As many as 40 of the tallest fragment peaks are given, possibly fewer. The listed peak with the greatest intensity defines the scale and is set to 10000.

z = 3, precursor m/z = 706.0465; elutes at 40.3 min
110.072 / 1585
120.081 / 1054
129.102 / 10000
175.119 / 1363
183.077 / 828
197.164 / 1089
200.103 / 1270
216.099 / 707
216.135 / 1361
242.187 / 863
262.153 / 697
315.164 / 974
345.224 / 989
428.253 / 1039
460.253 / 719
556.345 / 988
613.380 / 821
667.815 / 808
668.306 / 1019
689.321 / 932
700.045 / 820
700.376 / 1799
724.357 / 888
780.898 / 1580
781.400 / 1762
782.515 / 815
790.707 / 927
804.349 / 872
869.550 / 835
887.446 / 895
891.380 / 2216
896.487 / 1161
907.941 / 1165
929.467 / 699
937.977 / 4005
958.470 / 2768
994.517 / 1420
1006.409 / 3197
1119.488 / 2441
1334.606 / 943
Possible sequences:
- KITNVLLSKLDSDNDDAVR (confident, 99%)
Molecular formula: C89H154N26O33
Calculated monoisotopic mass: 2115.1172 Da
Explained intensity: 61%
Backbone bonds with an ion: 15 of 18
Stretches of unproven order: N4-V5, N14-D15, A17-V18
Identified fragments:
y17++	937.98
y9	1006.41
y10	1119.49
y8	891.38
prec-NH3+++	700.38
y14++ 13C	781.40
y14++	780.90
y18++	994.52
y1	175.12
internal SK	216.14
internal ITNV	428.25
y3	345.22
b5	556.35
internal TNV	315.16
y12	1334.61
y6	689.32
y16++	887.45
y13++	724.36
y7	804.35
b2	242.19
b8	869.55
b11++	613.38
prec-H2O+++	700.05
b7	782.52
y12++	667.82
y4	460.25
internal TN	216.10
y17-NH3++	929.47

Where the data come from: Organism: Homo sapiens. Experimental condition: strain: HEK293T; medium: DMEM with 10% fetal calf serum and 2 mM glutamine; method: Q Exactive, HCD, label-free. Peptides were produced with trypsin as the protease. The fragments were produced by HCD.